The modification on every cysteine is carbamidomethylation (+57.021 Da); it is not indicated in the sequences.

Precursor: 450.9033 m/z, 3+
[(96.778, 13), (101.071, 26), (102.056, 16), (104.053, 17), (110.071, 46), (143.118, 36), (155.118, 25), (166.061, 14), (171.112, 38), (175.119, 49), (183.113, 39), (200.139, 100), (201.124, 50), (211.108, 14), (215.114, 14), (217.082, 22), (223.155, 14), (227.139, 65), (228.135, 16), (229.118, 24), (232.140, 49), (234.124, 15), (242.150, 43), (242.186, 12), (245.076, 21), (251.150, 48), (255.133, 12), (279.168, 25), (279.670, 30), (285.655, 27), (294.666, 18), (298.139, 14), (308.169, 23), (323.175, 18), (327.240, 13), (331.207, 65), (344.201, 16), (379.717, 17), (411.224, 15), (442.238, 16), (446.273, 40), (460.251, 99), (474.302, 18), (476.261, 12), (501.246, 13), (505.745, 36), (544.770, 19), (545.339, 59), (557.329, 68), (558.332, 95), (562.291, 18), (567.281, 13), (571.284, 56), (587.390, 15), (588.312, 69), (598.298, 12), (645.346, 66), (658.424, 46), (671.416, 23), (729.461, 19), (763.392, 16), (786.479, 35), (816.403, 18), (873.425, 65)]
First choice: NLLHGPMQEVGR
Estimated confidence: confident
Lower-ranked matches: none
Modified residues: none
Monoisotopic mass: 1349.6874 Da
Share of listed intensity explained: 41%
Measured neutral mass: 1349.688 Da
Peak labels:
[(96.778, 13) [?], (101.071, 26) [immonium Q], (102.056, 16) [immonium E], (104.053, 17) [immonium M], (110.071, 46) [immonium H], (143.118, 36) [?], (155.118, 25) [?], (166.061, 14) [?], (171.112, 38) [?], (175.119, 49) [y_1], (183.113, 39) [?], (200.139, 100) [a_2], (201.124, 50) [?], (211.108, 14) [b_2-NH3], (215.114, 14) [y_2-NH3], (217.082, 22) [?], (223.155, 14) [?], (227.139, 65) [?], (228.135, 16) [b_2], (229.118, 24) [?], (232.140, 49) [y_2], (234.124, 15) [?], (242.150, 43) [?], (242.186, 12) [?], (245.076, 21) [?], (251.150, 48) [?], (255.133, 12) [?], (279.168, 25) [?], (279.670, 30) [?], (285.655, 27) [y_5-H2O^2], (294.666, 18) [?], (298.139, 14) [?], (308.169, 23) [b_6-NH3^2], (323.175, 18) [?], (327.240, 13) [?], (331.207, 65) [y_3], (344.201, 16) [?], (379.717, 17) [?], (411.224, 15) [?], (442.238, 16) [y_4-H2O], (446.273, 40) [?], (460.251, 99) [y_4], (474.302, 18) [?], (476.261, 12) [?], (501.246, 13) [?], (505.745, 36) [y_9^2], (544.770, 19) [?], (545.339, 59) [?], (557.329, 68) [?], (558.332, 95) [?], (562.291, 18) [y_10^2], (567.281, 13) [?], (571.284, 56) [y_5-NH3], (587.390, 15) [?], (588.312, 69) [y_5], (598.298, 12) [?], (645.346, 66) [?], (658.424, 46) [?], (671.416, 23) [?], (729.461, 19) [?], (763.392, 16) [b_7], (786.479, 35) [?], (816.403, 18) [y_7], (873.425, 65) [y_8]]
Likely interfering peptide: LGALVTVAR (2+), giving 171.112 [b_2], 242.150 [b_3], 446.273 [y_4], 545.339 [y_5], 658.424 [y_6], 729.461 [y_7], 786.479 [y_8]

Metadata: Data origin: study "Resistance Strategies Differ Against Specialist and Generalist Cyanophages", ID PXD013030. Recorded for this sample: organism: Synechococcus; treatment: cyanophage infection. Enzyme used for proteolysis: trypsin. Which instrument and fragmentation? Q Exactive and HCD.